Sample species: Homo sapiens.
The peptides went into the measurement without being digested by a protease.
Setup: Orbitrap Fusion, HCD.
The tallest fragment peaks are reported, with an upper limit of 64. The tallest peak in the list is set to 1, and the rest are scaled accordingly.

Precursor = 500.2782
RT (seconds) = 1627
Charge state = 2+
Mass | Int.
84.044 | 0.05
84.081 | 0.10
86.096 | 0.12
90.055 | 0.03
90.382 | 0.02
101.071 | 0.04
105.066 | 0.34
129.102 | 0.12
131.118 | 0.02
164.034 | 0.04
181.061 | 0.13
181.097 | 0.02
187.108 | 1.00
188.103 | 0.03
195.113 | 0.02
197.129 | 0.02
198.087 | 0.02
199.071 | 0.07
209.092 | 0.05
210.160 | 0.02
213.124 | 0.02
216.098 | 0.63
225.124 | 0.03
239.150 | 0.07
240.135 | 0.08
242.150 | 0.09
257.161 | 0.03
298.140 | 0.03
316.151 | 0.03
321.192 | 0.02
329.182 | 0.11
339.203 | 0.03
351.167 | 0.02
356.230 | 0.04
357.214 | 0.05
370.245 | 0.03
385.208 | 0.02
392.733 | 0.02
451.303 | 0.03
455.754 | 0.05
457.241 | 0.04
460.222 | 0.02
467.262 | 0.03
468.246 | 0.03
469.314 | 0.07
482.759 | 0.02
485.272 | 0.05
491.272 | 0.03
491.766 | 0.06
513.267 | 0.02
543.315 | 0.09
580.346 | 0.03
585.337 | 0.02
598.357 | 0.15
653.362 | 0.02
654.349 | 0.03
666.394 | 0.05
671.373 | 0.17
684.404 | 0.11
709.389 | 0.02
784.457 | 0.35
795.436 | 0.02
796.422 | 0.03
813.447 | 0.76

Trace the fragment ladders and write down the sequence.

Since the precursor at m/z 500.2782 has charge 2+, its neutral mass is 998.542 Da.

From a start of water plus a proton (19.018), the y ions read from the C-terminal end:
y1 90.055: +71.037 = A
y2 187.108: +97.053 = P
y3 316.151: +129.043 = E
y5 543.315: +227.164 = a gap consistent with K + V
y6 671.373: +128.058 = Q
y7 784.457: +113.084 = L/I
Gap from the last y ion to MH+: 215.09 = a gap consistent with N + T, or Q + S

b series | from N-terminus | start H+ (1.007):
b2 216.098: +215.091 = a gap consistent with N + T, or Q + S
b3 329.182: +113.084 = L/I
b4 457.241: +128.059 = Q
b5 585.337: +128.096 = K
b6 684.404: +99.067 = V
b7 813.447: +129.043 = E
Delta (MH+ - H2O - last b): 168.09 = a gap consistent with A + P

These singly charged ions give only part of the sequence: <gap 215.091>LQKVEPA. Leu and Ile weigh the same, so both are written L.

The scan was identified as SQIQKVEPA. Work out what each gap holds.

SQ weighs 215.091, for the gap of 215.091.
The whole peptide comes to 998.540 Da, against 998.542 measured.

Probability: 0.99
Peaks accounted for: 84.044 [imm(E-H2O)], 84.081 [imm(K-NH3)], 86.096 [imm(L/I)], 90.055 [y1], 101.071 [imm(Q)], 187.108 [y2], 188.103 [a2], 198.087 [b2-H2O], 199.071 [b2-NH3], 216.098 [b2], 242.150 [QI internal], 257.161 [QK internal], 298.140 [y3-H2O], 316.151 [y3], 329.182 [b3], 339.203 [KVE-H2O internal], 356.230 [QKV internal], 357.214 [KVE internal], 370.245 [IQK internal], 392.733 [y7(2+)], 455.754 [b8(2+)], 457.241 [b4], 469.314 [IQKV internal], 485.272 [QKVE internal], 491.272 [p-H2O(2+)], 491.766 [p-NH3(2+)], 543.315 [y5], 585.337 [b5], 653.362 [y6-H2O], 654.349 [y6-NH3], 666.394 [b6-H2O], 671.373 [y6], 684.404 [b6], 784.457 [y7], 795.436 [b7-H2O], 796.422 [b7-NH3], 813.447 [b7]